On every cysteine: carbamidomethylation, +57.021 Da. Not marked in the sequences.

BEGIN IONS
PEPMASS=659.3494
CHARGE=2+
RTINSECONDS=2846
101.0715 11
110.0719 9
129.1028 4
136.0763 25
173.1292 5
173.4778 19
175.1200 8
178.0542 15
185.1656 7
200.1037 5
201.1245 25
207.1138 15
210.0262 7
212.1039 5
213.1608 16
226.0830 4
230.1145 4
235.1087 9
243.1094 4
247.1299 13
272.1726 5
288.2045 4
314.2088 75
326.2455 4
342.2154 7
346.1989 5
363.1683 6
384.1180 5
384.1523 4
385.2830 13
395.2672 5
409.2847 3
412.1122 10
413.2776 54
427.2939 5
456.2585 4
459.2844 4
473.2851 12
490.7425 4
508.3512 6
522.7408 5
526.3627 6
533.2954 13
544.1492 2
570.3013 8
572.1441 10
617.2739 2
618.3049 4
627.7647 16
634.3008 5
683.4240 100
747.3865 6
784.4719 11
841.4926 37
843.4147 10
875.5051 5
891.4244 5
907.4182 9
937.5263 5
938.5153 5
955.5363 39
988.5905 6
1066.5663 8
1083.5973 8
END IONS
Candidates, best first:
1. YAQNGTPIANLR (secure, 99%)
Mods: none
Molecular formula: C57H92N18O18
Monoisotopic mass: 1316.6837 Da
Precursor mass error: +0.4 ppm
Explained intensity: 44%
Backbone bonds with an ion: 8 of 11
Taxon: Nitratidesulfovibrio vulgaris
Stretches of unproven order: Y1-A2, P7-I8, A9-N10
Annotation:
175.1200,y1
288.2045,y2
473.2851,y4
683.4240,y6
342.2154,y6++
784.4719,y7
841.4926,y8
955.5363,y9
1083.5973,y10
235.1087,b2
363.1683,b3
456.2585,y4-NH3
937.5263,y9-H2O
938.5153,y9-NH3
1066.5663,y10-NH3
533.2954,y10-H2O++
617.2739,b6-H2O
207.1138,a2
200.1037,internal AQ
243.1094,internal QN
101.0715,imm(Q)
136.0763,imm(Y)

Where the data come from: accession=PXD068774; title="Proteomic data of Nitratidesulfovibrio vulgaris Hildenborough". The sample comes from Nitratidesulfovibrio vulgaris str. Hildenborough. Sample conditions: strain: Hildenborough DSM 644; material: whole cell pellet; treatment: no sulfamethoxazole; dose: 0 µM; medium: hydrogen, acetate, sulfate; time: day 31, late stationary phase; extract: tryptic digest of crude extract. The proteins underwent trypsin digestion. Instrument used: Orbitrap Fusion. Fragmentation used: HCD.